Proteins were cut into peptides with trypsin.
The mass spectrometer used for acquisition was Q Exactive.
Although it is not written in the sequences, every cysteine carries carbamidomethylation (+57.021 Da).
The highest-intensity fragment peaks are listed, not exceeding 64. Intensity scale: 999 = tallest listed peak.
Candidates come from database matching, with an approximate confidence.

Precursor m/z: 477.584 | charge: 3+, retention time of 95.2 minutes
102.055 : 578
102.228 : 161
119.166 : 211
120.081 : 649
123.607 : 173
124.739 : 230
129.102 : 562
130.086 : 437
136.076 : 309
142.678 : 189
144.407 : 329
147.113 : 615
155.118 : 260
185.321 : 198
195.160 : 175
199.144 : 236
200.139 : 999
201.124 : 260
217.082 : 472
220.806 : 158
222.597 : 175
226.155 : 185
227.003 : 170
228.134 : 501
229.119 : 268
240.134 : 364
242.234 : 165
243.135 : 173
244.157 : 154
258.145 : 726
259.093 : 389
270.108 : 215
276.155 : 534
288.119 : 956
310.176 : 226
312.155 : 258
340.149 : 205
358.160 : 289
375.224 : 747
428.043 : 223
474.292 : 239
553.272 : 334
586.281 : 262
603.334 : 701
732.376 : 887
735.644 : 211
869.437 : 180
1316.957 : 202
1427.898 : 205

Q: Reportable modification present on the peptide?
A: None.

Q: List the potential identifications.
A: NLSEAAIEEVVEK
Match probability: 0.99
Alternatives: none close

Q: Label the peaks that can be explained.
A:
  102.055 immonium E
  129.102 y1-H2O
  130.086 y1-NH3
  147.113 y1
  200.139 a2
  228.134 b2
  258.145 y2-H2O
  270.108 SEA-H2O internal
  276.155 y2
  288.119 SEA internal
  340.149 EEV-H2O internal
  358.160 EEV internal
  375.224 y3
  474.292 y4
  586.281 b6
  603.334 y5
  732.376 y6

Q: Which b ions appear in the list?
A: b2 and b6.